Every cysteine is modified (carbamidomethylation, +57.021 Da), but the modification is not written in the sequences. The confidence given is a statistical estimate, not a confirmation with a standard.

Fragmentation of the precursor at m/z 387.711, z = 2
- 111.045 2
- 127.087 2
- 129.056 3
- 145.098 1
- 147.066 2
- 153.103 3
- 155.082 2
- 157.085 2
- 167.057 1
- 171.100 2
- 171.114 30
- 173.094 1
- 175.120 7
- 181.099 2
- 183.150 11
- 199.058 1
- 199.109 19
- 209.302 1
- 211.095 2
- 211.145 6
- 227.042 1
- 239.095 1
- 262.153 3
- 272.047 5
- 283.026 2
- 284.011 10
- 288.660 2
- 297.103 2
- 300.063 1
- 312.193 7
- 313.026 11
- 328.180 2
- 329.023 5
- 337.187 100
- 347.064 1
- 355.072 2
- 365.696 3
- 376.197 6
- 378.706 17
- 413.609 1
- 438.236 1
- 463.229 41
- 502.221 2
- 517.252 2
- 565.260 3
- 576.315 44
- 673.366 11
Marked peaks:
171.11: a2
175.12: y1
181.10: b2-H2O
183.15: int. PL-CO
199.11: b2
211.15: int. PL
262.15: y2
288.66: y5(2+)
312.19: b3
328.18: y6-H2O(2+)
337.19: y6(2+)
376.20: y3
378.71: prec-H2O(2+)
463.23: y4
576.32: y5
673.37: y6
Leading candidate: TPLSNSR [very high, 99%]
Modifications: none
Elemental formula: C31H55N11O12
Share of listed intensity explained: 79%
Protein match: A-type voltage-gated potassium channel KCND2 (KCND2, Q9NZV8)
Location: 567-573
Precursor neutral mass: 773.407 Da
Stretches of unproven order: none

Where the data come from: Species: Homo sapiens. Protease for the digest: trypsin. Acquired with HCD fragmentation.